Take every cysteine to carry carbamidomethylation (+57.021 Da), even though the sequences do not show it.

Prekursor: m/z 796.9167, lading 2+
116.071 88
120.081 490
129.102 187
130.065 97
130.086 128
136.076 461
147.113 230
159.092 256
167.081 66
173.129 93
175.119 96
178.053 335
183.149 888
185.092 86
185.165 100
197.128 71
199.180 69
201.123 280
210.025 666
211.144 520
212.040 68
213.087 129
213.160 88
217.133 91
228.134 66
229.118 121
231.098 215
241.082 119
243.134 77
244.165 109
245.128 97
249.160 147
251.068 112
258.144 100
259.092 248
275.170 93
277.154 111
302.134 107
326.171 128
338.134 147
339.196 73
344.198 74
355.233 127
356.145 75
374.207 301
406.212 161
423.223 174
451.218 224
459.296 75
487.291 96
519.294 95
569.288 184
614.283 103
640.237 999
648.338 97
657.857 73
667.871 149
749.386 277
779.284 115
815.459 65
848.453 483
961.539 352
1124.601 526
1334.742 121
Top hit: EEPIYIVTELMQK
Estimated probability: 99%
Modifications: none; Calculated monoisotopic mass: 1591.8167 Da; Error: +1.3 ppm; Bond coverage: 11 of 12; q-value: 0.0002; Protein's organism: Porites lobata; Stretches of unproven order: none
Peak annotations: 129.10: y1-H2O+, 130.09: y1-NH3+, 136.08: Imm-Y, 147.11: y1+, 231.10: a2+, 241.08: b2-H2O+, 258.14: y2-NH3+, 259.09: b2+, 275.17: y2+, 338.13: b3-H2O+, 356.15: b3+, 374.21: PIY internal, 406.21: y3+, 451.22: b4-H2O+, 487.29: PIYI internal, 519.29: y4+, 614.28: b5-H2O+, 648.34: y5+, 667.87: y11++, 749.39: y6+, 848.45: y7+, 961.54: y8+, 1124.60: y9+, 1334.74: y11+

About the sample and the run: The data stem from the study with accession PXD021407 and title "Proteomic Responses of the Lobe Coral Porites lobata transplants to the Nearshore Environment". Source organism: Porites lobata. Sample details: material: coral fragment; extract: host S9 post-mitochondrial protein fraction, tryptic digest. Cleaved with trypsin. Spectra were recorded on Q Exactive using HCD fragmentation.